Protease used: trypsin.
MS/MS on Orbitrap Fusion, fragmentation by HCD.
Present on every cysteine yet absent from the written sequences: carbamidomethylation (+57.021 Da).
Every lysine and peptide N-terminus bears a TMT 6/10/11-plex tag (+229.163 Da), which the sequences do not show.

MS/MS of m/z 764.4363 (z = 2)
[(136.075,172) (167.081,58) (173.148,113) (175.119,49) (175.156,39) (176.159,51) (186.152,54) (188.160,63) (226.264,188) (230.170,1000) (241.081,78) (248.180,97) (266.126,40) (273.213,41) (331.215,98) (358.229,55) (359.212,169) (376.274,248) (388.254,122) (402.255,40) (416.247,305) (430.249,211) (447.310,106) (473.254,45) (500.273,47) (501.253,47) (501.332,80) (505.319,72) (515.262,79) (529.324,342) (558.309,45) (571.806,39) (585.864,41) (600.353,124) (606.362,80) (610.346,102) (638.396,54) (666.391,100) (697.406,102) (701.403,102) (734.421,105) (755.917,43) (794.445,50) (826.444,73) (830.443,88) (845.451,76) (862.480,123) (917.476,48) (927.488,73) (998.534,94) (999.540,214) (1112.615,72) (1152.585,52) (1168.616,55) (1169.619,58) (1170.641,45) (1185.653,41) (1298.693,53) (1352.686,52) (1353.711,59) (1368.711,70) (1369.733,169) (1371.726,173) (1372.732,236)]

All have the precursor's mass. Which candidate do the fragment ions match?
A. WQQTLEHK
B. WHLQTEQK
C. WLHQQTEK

Option C. Matching the b and y ions to the spectrum gives 4 for A, 8 for B and 13 for C.

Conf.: near certain
Matched peaks: 376.274 is y1 | 505.319 is y2 | 606.362 is y3 | 734.421 is y4 | 862.480 is y5 | 999.540 is y6 | 500.273 is y6++ | 1112.615 is y7 | 416.247 is b1 | 529.324 is b2 | 666.391 is b3 | 794.445 is b4 | 1152.585 is b7 | 845.451 is y5-NH3 | 388.254 is a1 | 501.332 is a2 | 638.396 is a3 | 755.917 is precursor-NH3++ | 230.170 is cleaved tag